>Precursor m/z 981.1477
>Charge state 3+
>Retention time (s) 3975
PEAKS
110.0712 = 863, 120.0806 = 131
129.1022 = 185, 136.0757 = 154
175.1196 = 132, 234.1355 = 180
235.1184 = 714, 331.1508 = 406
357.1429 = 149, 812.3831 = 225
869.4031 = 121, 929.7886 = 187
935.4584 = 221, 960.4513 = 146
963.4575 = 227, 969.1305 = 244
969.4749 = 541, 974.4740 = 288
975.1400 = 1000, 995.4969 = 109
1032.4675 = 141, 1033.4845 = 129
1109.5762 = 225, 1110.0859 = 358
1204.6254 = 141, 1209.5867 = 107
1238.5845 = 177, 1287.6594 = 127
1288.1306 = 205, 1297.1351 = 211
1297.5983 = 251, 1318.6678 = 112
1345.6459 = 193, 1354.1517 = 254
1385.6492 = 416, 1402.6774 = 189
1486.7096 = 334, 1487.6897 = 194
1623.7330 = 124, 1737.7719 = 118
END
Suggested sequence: HPNGTQETILLNHTFNETQIEW(+15.99)FR
Probability correct: 40%
Not ruled out: none of these (60%)
Matched peaks: 110.0712 Imm-H, 120.0806 Imm-F, 175.1196 y1, 235.1184 b2, 331.1508 b3-H2O, 812.3831 y12²⁺, 869.4031 y13²⁺, 935.4584 y23³⁺, 960.4513 b9-H2O, 975.1400 parent-H2O³⁺, 995.4969 y7, 1204.6254 b11, 1209.5867 b21²⁺, 1238.5845 y9, 1288.1306 y21-H2O²⁺, 1297.1351 y21²⁺, 1318.6678 b12, 1345.6459 y22-NH3²⁺, 1354.1517 y22²⁺, 1385.6492 y10, 1402.6774 y23²⁺, 1486.7096 y11, 1623.7330 y12, 1737.7719 y13

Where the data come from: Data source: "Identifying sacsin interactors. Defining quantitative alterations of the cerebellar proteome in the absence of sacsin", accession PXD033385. The study's record names Homo sapiens and Mus musculus. Recorded for this sample: strain: C57BL/6; material: cerebellum; genotype: wild type; extract: whole tissue lysate (8 M urea); method: Orbitrap Exploris 480. For digestion, trypsin was used. Fragmentation = HCD.